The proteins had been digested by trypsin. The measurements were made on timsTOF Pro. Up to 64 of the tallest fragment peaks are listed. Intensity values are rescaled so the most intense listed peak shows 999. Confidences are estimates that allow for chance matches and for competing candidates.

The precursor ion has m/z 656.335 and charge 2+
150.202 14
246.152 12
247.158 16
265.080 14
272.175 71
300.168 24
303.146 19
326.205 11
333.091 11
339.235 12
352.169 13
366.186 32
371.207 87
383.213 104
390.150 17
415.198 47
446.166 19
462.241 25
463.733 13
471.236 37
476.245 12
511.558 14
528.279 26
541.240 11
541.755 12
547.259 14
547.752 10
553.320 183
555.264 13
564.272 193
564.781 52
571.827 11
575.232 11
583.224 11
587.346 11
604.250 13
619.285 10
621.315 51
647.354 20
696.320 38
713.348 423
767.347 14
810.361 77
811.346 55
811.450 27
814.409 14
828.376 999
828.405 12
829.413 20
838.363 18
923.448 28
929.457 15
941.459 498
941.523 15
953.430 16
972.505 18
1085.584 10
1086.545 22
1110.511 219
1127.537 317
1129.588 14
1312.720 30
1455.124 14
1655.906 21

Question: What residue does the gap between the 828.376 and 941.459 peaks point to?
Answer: The gap comes to 113.083. The residue that fits is leucine or isoleucine (L/I), residue mass 113.084.

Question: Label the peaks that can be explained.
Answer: 246.15 [y2 +AR], 383.21 [y3 +H], 553.32 [y5 +GI], 713.35 [y6 +C(+57.02)], 828.38 [y7 +D], 941.46 [y8 +I], 471.24 [y8^2], 1127.54 [y9 +W], 564.27 [y9^2], 371.21 [b3 +AIW], 929.46 [b8], 366.19 [y3-NH3], 696.32 [y6-NH3], 810.36 [y7-H2O], 811.35 [y7-NH3], 923.45 [y8-H2O], 1110.51 [y9-NH3], 555.26 [y9-H2O^2], 272.18 [int(IW-CO)], 300.17 [int(IW)], 415.20 [int(WID)], 446.17 [int(IDC(+57.02)G)], 528.28 [int(IWID)]

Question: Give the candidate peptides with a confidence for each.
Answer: AIWIDC(+57.02)GIHAR
Estimated confidence: near certain, 99%

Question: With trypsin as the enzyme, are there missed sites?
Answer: None.

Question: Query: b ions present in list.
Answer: b3 and b8.

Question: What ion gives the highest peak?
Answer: That's y7 at m/z 828.376, in other words the last 7 residues (DCGIHAR), charge 1+.

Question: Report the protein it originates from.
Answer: Peptidase M14 domain-containing protein (cpb2, A0A060XFG5, Oncorhynchus mykiss), residues 175 to 185; it is shared, with other genes numbering 2.